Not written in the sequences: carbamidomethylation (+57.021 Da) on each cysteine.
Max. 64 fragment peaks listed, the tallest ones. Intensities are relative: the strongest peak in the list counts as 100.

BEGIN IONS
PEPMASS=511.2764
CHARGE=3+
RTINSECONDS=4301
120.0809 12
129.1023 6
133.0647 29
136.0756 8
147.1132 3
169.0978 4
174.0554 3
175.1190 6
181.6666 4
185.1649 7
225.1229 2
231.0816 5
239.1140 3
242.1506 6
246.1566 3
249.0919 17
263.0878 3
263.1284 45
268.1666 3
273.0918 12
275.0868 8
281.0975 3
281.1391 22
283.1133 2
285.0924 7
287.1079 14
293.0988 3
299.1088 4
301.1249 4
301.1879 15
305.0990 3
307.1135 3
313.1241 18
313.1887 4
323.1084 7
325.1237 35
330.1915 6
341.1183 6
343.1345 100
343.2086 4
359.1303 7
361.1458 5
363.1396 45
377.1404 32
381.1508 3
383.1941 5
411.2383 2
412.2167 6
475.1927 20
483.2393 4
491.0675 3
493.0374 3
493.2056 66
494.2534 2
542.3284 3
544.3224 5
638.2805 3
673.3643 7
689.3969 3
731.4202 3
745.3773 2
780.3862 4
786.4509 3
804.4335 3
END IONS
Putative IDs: {"IQAVQTSDFIQPGK": 0.90}
Theoretical neutral mass: 1530.8042 Da
Bonds covered: 7 of 13
Source protein: Putative lipoprotein LpqE (lpqE, P9WK63)
Protein's organism: Mycobacterium tuberculosis
Fragment matches: 120.0809: immonium F, 129.1023: y1-H2O, 147.1132: y1, 225.1229: b2-NH3, 242.1506: b2, 301.1879: y3, 313.1887: b3, 411.2383: y4-H2O, 412.2167: y4-NH3, 542.3284: y5, 689.3969: y6, 804.4335: y7

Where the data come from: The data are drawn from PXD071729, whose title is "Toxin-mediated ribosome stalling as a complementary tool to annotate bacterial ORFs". The sample comes from Mycobacterium tuberculosis H37Rv. Enzyme: trypsin. Which instrument? Orbitrap Eclipse.